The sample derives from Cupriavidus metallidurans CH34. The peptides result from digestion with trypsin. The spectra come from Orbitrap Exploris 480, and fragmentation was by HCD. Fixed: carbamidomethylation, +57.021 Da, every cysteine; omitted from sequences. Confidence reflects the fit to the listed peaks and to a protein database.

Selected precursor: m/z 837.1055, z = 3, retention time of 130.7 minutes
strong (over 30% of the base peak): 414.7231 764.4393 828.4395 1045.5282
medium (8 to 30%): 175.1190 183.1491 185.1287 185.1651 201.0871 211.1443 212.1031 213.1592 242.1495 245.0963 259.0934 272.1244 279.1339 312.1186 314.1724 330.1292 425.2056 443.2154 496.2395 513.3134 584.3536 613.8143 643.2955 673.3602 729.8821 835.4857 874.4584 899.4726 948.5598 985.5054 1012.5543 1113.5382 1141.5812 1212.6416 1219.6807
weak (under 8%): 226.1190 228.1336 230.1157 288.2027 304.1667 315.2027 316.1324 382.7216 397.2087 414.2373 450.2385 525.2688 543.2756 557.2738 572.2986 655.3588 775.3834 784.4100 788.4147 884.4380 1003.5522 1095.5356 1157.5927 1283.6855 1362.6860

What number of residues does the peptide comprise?
Number of residues: 25.

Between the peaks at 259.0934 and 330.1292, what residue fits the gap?
The match is alanine (A): gap 71.0358, residue mass 71.0371.

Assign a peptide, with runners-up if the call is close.
1. EEALAELQTAGIAAELAPM[Oxidation]APAGIR (99%)

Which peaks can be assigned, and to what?
175.12 y1; 185.13 internal-AL; 201.09 internal-EA; 212.10 internal-QT-H2O; 226.12 internal-PAG; 230.12 internal-QT; 242.15 internal-LQ; 245.10 internal-PM[Oxidation]; 259.09 b2; 272.12 internal-AAE; 288.20 y2; 312.12 b3-H2O; 314.17 internal-EAL; 316.13 internal-APM[Oxidation]; 330.13 b3; 382.72 y8-CH4SO^2; 414.24 internal-LQTA; 414.72 y8^2; 425.21 b4-H2O; 443.22 b4; 450.24 y9^2; 496.24 b5-H2O; 513.31 y5; 584.35 y6; 643.30 b6; 764.44 y8-CH4SO; 828.44 y8; 884.44 b8; 899.47 y9; 948.56 y10-CH4SO; 1012.55 y10; 1095.54 b11-H2O; 1113.54 b11; 1141.58 y11; 1212.64 y12; 1219.68 y13-CH4SO; 1283.69 y13

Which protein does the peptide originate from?
tRNA and rRNA cytosine-C5-methylase (sun1, Q1LJC6), residues 206 to 230.

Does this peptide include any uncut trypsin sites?
The peptide contains none.